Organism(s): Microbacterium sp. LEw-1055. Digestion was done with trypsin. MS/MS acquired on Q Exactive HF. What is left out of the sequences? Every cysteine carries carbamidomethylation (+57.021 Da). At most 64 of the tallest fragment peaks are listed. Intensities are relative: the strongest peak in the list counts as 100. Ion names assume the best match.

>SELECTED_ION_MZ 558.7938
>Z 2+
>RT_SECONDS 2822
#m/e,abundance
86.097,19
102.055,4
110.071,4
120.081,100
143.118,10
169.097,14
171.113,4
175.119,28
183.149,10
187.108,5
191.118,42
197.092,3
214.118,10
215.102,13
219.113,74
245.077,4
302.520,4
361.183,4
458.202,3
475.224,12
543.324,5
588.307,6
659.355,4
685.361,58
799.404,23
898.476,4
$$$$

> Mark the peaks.
175.119 (y_1+), 361.183 (y_3+), 475.224 (y_4+), 588.307 (y_5+), 685.361 (y_6+), 799.404 (y_7+), 898.476 (y_8+), 219.113 (b_2+), 458.202 (y_4-NH3+), 191.118 (a_2+), 143.118 (int. AV-CO), 171.113 (int. AV), 214.118 (int. VN), 86.097 (Imm-L/I), 102.055 (Imm-E), 120.081 (Imm-F)

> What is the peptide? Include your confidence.
FAVNPINGER (confident, 99%)